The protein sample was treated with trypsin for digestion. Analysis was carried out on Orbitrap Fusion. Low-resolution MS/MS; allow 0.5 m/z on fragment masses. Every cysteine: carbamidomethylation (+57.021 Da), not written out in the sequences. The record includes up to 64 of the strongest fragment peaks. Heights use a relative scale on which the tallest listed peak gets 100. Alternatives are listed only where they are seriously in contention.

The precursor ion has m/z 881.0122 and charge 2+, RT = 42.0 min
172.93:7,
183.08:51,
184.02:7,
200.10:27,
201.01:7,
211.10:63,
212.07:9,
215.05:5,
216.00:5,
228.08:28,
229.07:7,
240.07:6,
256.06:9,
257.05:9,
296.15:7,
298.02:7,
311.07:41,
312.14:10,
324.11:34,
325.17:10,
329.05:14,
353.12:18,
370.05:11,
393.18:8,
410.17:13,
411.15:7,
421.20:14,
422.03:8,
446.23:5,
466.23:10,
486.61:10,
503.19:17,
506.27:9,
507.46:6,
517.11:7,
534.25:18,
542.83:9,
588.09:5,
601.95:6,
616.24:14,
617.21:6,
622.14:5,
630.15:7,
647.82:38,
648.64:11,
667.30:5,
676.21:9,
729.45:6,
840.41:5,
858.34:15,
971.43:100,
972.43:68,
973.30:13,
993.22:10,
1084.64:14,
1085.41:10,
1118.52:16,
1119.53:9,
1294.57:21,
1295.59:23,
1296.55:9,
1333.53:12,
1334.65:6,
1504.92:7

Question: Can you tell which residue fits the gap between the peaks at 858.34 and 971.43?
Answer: Taking the difference yields 113.09, in agreement with leucine or isoleucine (L/I), residue mass 113.08.

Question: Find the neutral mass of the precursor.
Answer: It is 1760.010 Da, since (m/z − 1.00728) × 2 gives that value.

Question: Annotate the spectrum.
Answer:
y4+	446.23
y5+	503.19
y6+	616.24
y7+	729.45
y8+	858.34
y9+	971.43
y10+	1118.52
y12+	1333.53
y12++	667.30
b2+	228.08
b3+	329.05
y8-H2O+	840.41
b2-NH3+	211.10
b3-H2O+	311.07
b4-H2O+	410.17
a2+	200.10
y6+ isotope	617.21
y9+ isotope	972.43
y10+ isotope	1119.53
y12+ isotope	1334.65

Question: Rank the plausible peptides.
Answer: NLTVSQFLEILGTVVK, probability 99%

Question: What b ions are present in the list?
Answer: b2 and b3.

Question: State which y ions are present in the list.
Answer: y4, y5, y6, y7, y8, y9, y10 and y12.

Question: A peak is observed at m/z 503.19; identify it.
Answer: Assignment for m/z 503.19: y5+, i.e. the last 5 residues (GTVVK), charge 1+.